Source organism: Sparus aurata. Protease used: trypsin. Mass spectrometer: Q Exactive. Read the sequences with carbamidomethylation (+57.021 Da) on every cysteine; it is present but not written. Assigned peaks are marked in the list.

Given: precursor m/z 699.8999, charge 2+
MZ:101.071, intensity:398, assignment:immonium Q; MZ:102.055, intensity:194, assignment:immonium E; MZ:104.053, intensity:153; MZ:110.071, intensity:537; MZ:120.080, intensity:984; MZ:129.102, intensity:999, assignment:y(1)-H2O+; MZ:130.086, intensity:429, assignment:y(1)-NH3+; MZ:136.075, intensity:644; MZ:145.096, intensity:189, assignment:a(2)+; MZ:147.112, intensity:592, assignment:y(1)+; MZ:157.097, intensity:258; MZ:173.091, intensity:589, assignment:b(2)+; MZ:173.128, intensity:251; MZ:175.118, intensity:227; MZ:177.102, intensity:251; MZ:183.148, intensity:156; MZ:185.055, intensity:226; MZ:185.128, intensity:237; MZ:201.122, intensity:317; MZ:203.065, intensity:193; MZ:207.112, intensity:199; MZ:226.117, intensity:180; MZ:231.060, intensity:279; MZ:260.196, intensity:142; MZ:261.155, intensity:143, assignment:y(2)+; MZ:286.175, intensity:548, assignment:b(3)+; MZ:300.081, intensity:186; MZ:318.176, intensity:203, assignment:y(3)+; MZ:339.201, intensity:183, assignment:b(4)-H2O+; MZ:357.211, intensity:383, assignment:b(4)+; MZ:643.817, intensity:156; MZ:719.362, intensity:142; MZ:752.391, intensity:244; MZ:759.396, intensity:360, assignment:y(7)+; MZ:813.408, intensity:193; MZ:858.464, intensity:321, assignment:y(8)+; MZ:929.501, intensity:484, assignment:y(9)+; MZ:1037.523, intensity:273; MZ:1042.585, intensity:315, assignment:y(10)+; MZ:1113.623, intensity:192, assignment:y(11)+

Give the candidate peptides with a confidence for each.
TALALAVAQELGNK (confident, 99%)

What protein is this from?
RuvB-like helicase (RUVBL1, A0A671W2D9), residues 128 to 141.